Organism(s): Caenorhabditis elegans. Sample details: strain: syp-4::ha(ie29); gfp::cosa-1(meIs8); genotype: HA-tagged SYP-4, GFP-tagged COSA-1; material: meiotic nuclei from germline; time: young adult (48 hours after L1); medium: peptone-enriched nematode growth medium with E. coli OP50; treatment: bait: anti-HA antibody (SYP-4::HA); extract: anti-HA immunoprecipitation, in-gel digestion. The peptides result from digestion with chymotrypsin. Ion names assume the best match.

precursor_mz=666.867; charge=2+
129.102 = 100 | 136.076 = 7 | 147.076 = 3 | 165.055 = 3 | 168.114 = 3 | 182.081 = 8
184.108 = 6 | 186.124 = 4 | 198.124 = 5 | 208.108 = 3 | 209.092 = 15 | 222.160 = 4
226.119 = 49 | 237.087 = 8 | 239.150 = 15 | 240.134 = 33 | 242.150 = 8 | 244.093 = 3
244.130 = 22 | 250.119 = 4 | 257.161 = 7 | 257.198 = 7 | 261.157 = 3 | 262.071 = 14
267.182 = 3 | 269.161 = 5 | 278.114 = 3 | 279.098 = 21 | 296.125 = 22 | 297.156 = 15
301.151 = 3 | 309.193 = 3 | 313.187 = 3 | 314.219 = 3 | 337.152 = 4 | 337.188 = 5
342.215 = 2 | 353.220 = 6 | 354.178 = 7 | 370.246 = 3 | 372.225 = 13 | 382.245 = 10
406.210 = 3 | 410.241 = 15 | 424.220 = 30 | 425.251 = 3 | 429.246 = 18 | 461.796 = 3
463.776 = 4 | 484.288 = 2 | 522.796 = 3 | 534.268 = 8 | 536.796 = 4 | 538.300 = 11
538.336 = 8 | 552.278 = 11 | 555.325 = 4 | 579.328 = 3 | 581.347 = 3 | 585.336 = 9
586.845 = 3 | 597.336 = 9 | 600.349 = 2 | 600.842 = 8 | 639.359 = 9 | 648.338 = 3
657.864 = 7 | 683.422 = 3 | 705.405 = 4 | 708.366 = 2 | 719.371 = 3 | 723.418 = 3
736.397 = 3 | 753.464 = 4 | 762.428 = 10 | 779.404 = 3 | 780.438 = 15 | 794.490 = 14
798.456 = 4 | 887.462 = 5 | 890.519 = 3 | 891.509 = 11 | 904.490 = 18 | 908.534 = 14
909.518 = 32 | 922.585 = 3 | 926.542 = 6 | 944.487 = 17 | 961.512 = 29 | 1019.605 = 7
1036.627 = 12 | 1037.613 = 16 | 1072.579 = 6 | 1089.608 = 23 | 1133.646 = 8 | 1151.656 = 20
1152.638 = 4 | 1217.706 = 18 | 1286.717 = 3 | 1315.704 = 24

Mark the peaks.
182.081 -> y1 | 296.125 -> y2 | 424.220 -> y3 | 552.278 -> y4 | 736.397 -> y6 | 904.490 -> y8 | 961.512 -> y9 | 1089.608 -> y10 | 1217.706 -> y11 | 244.130 -> b2 | 372.225 -> b3 | 429.246 -> b4 | 597.336 -> b6 | 909.518 -> b9 | 1037.613 -> b10 | 1151.656 -> b11 | 278.114 -> y2-H2O | 279.098 -> y2-NH3 | 406.210 -> y3-H2O | 534.268 -> y4-H2O | 648.338 -> y5-NH3 | 719.371 -> y6-NH3 | 887.462 -> y8-NH3 | 944.487 -> y9-NH3 | 1072.579 -> y10-NH3 | 536.796 -> y10-NH3++ | 600.842 -> y11-NH3++ | 226.119 -> b2-H2O | 579.328 -> b6-H2O | 891.509 -> b9-H2O | 1019.605 -> b10-H2O | 1133.646 -> b11-H2O | 657.864 -> p-H2O++ | 186.124 -> int(KG) | 240.134 -> int(PAA) | 242.150 -> int(IQ) | 257.161 -> int(QK) | 257.198 -> int(KK) | 297.156 -> int(GPAA) | 313.187 -> int(AIQ) | 314.219 -> int(KKG) | 353.220 -> int(PAAI) | 370.246 -> int(IQK) | 484.288 -> int(IQKN) | 136.076 -> imm. Y

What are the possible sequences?
DKKGPAAIQKNY, probability 0.99

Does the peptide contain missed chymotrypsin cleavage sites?
No.

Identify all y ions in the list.
y1, y2, y3, y4, y6, y8, y9, y10 and y11.